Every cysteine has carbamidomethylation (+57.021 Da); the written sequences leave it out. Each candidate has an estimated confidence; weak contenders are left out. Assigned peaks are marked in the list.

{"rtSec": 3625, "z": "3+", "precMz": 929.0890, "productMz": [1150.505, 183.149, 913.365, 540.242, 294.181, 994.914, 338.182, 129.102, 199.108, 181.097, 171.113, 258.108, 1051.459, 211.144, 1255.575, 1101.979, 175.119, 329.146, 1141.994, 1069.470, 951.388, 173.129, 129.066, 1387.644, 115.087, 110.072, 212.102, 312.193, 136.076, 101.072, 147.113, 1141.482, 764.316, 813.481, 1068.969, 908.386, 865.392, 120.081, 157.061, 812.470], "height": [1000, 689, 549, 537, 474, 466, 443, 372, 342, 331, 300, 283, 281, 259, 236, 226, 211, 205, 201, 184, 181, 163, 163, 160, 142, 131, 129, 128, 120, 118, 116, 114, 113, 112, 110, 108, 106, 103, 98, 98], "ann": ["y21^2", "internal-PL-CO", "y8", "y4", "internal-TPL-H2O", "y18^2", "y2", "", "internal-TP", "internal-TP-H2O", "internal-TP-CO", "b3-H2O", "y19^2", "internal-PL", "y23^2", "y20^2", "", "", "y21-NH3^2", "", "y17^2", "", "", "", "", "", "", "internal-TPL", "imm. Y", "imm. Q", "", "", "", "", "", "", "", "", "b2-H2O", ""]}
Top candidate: SSTPLPTISSSAENTRQN(deam)GSNDSDRY
Confidence: moderate, 80%
Other contenders: SSTPLPTISSSAENTRQ(deam)NGSNDSDRY, very low, 5%; SSTPLPTISSSAEN(deam)TRQNGSNDSDRY, very low, 5%
These differ only in where the modification sits.
Source protein: Lamina-associated polypeptide 2, isoform alpha (TMPO, P42166) | Protein positions: 158-183 | Taxon: Homo sapiens

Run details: Origin (species): Homo sapiens. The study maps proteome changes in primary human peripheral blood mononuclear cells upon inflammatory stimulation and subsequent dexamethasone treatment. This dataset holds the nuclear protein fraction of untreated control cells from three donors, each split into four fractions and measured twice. Sample details: material: peripheral blood mononuclear cells; treatment: untreated control; extract: nuclear proteins; method: Q Exactive LC-MS/MS. Fragmentation by HCD.